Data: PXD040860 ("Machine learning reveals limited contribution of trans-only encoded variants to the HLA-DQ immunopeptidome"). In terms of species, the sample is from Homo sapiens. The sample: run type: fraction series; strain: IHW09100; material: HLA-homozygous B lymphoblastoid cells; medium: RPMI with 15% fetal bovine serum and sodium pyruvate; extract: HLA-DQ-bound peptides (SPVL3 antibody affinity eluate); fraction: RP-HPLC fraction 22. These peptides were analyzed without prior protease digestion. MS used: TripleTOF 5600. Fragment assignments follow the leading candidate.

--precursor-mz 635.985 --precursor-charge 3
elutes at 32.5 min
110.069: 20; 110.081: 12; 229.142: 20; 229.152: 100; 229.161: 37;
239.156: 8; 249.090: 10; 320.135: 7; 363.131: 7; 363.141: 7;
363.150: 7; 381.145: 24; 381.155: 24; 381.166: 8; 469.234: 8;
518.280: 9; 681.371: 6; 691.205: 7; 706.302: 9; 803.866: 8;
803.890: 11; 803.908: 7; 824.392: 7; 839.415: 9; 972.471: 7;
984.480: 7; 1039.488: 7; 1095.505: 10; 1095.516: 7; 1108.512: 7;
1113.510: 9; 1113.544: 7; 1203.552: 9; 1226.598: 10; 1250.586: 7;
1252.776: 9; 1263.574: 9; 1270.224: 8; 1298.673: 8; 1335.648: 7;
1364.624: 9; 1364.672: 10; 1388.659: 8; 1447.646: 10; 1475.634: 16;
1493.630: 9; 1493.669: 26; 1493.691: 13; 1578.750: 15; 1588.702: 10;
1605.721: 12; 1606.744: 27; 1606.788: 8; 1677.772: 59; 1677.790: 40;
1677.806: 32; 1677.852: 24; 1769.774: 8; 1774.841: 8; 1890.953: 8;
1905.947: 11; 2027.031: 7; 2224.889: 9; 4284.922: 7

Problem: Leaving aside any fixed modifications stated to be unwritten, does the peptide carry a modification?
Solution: No, nothing to report.

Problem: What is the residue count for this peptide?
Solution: The peptide has 17 residues.

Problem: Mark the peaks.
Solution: 229.152: y2, 381.155: b3, 706.302: b6, 1039.488: b9, 1263.574: b11, 1364.624: b12, 1493.669: b13, 1606.744: b14, 803.890: b14(2+), 1677.790: b15, 839.415: b15(2+), 1774.841: b16, 363.141: b3-H2O, 1108.512: b10-H2O, 1475.634: b13-H2O, 1578.750: a14, 1905.947: prec, 110.069: imm(H)

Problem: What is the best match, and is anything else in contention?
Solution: {"DQHPIDGYLSHTELAPL": 0.99}

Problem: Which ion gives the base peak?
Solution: What appears at m/z 229.152 is y2, namely the last 2 residues (PL), charge 1+.